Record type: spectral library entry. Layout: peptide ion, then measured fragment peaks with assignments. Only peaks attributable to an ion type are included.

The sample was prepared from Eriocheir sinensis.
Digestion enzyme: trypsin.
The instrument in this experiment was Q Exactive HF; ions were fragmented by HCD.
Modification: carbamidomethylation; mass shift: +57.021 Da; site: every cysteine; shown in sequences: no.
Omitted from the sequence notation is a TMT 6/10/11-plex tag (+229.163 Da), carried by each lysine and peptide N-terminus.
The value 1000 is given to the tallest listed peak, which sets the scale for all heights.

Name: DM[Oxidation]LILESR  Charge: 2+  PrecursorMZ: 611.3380
m/z 102.055, Int. 22 [imm E]
m/z 158.092, Int. 38 [y1-NH3]
m/z 175.119, Int. 94 [y1]
m/z 230.170, Int. 61 [whole tag]
m/z 245.124, Int. 48 [y2-NH3]
m/z 262.151, Int. 265 [y2]
m/z 317.202, Int. 44 [a1]
m/z 345.197, Int. 59 [b1]
m/z 428.233, Int. 17 [b2-CH4SO]
m/z 541.318, Int. 44 [b3-CH4SO]
m/z 579.340, Int. 1000 [p-CH4SO++]
m/z 605.317, Int. 17 [b3]
m/z 654.401, Int. 68 [b4-CH4SO]
m/z 718.403, Int. 27 [b4]
m/z 730.445, Int. 17 [y6]
m/z 767.487, Int. 59 [b5-CH4SO]
m/z 813.482, Int. 47 [b5-H2O]
m/z 896.527, Int. 92 [b6-CH4SO]
m/z 960.528, Int. 20 [b6]
Match confidence: 99%

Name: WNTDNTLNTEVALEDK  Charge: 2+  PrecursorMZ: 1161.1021
m/z 230.170, Int. 903 [whole tag]
m/z 376.275, Int. 1000 [y1]
m/z 388.254, Int. 106 [a1]
m/z 416.249, Int. 265 [b1]
m/z 491.302, Int. 282 [y2]
m/z 530.292, Int. 192 [b2]
m/z 620.345, Int. 245 [y3]
m/z 631.340, Int. 97 [b3]
m/z 733.428, Int. 189 [y4]
m/z 746.366, Int. 557 [b4]
m/z 804.465, Int. 297 [y5]
m/z 860.410, Int. 142 [b5]
m/z 903.533, Int. 161 [y6]
m/z 933.462, Int. 54 [a6]
m/z 961.457, Int. 154 [b6]
m/z 1032.575, Int. 98 [y7]
m/z 1074.540, Int. 147 [b7]
m/z 1133.625, Int. 117 [y8]
m/z 1152.099, Int. 192 [p-H2O++]
m/z 1152.595, Int. 568 [p-NH3++]
m/z 1188.583, Int. 99 [b8]
m/z 1247.667, Int. 168 [y9]
m/z 1289.632, Int. 45 [b9]
m/z 1360.748, Int. 88 [y10]
m/z 1418.673, Int. 129 [b10]
m/z 1461.802, Int. 50 [y11]
m/z 1517.742, Int. 119 [b11]
m/z 1575.840, Int. 197 [y12]
m/z 1588.780, Int. 79 [b12]
m/z 1701.863, Int. 46 [b13]
m/z 1905.954, Int. 57 [y15]
m/z 1945.931, Int. 140 [b15]
Match confidence: 99%

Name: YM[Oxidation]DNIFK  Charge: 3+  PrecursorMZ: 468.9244
m/z 120.081, Int. 484 [imm F]
m/z 230.077, Int. 42 [int. DN]
m/z 230.170, Int. 326 [whole tag]
m/z 262.176, Int. 38 [y2++]
m/z 365.238, Int. 81 [a1]
m/z 376.275, Int. 860 [y1]
m/z 393.233, Int. 292 [b1]
m/z 476.270, Int. 44 [b2-CH4SO]
m/z 523.344, Int. 1000 [y2]
m/z 540.268, Int. 295 [b2]
m/z 591.297, Int. 128 [b3-CH4SO]
m/z 636.428, Int. 66 [y3]
m/z 655.296, Int. 200 [b3]
m/z 705.340, Int. 231 [b4-CH4SO]
m/z 769.338, Int. 285 [b4]
Match confidence: 99%

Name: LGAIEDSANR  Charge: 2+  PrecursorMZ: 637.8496
m/z 102.055, Int. 83 [imm E]
m/z 112.087, Int. 84 [imm R-NH3]
m/z 158.092, Int. 95 [y1-NH3]
m/z 175.119, Int. 352 [y1]
m/z 230.170, Int. 1000 [whole tag]
m/z 272.135, Int. 131 [y2-NH3]
m/z 315.259, Int. 228 [a1]
m/z 343.254, Int. 242 [b1]
m/z 400.275, Int. 99 [b2]
m/z 447.230, Int. 844 [y4]
m/z 471.313, Int. 207 [b3]
m/z 562.258, Int. 94 [y5]
m/z 584.396, Int. 207 [b4]
m/z 628.845, Int. 64 [p-H2O++]
m/z 629.339, Int. 102 [p-NH3++]
m/z 713.440, Int. 127 [b5]
m/z 828.465, Int. 373 [b6]
m/z 915.499, Int. 93 [b7]
m/z 932.442, Int. 233 [y9]
Match confidence: 99%

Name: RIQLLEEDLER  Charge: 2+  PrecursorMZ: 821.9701
m/z 112.087, Int. 65 [imm R-NH3]
m/z 158.092, Int. 53 [y1-NH3]
m/z 175.119, Int. 739 [y1]
m/z 230.170, Int. 362 [whole tag]
m/z 304.162, Int. 48 [y2]
m/z 386.270, Int. 137 [b1]
m/z 417.245, Int. 672 [y3]
m/z 532.272, Int. 131 [y4]
m/z 613.850, Int. 209 [b8++]
m/z 661.317, Int. 89 [y5]
m/z 734.913, Int. 60 [b10++]
m/z 812.961, Int. 156 [p-H2O++]
m/z 813.456, Int. 1000 [p-NH3++]
m/z 982.623, Int. 88 [b6]
m/z 1016.523, Int. 45 [y8]
m/z 1111.668, Int. 73 [b7]
m/z 1209.673, Int. 62 [b8-NH3]
m/z 1226.693, Int. 396 [b8]
m/z 1257.666, Int. 124 [y10]
m/z 1440.827, Int. 70 [a10]
m/z 1468.815, Int. 122 [b10]
Match confidence: 99%